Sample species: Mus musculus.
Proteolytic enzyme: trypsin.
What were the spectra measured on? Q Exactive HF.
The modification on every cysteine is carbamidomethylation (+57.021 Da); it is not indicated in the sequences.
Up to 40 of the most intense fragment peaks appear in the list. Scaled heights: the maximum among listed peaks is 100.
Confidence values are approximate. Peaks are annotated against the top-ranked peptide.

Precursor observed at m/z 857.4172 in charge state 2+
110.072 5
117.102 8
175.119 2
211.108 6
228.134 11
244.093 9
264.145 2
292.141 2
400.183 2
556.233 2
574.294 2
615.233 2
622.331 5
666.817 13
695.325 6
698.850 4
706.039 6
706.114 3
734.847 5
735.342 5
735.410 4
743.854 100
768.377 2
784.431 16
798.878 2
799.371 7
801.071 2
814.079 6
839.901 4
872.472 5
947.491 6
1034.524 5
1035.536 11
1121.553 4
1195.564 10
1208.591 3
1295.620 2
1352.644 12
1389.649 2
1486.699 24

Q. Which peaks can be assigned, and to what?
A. 175.12: y1 +R; 622.33: y5; 735.41: y6 +L; 872.47: y7 +H; 1035.54: y8 +Y; 1195.56: y9 +C; 666.82: y10++ +H; 1389.65: y11 +G; 695.33: y11++; 1486.70: y12 +P; 743.85: y12++; 228.13: b2 +VQ; 735.34: y12-NH3++; 799.37: y13-NH3++; 211.11: b2-NH3; 292.14: PGH internal; 615.23: PGHCY internal; 110.07: Imm-H

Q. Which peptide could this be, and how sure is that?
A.
  VQPGHCYHLYNGLR (prob. 99%)
Looks chimeric with: SSSVGSSSSYPISSAGPR, charge 2, m/z 856.91; its peaks: 574.29: y6; 784.43: y8; 947.49: y9; 1034.52: y10; 1121.55: y11; 1208.59: y12; 1295.62: y13; 1352.64: y14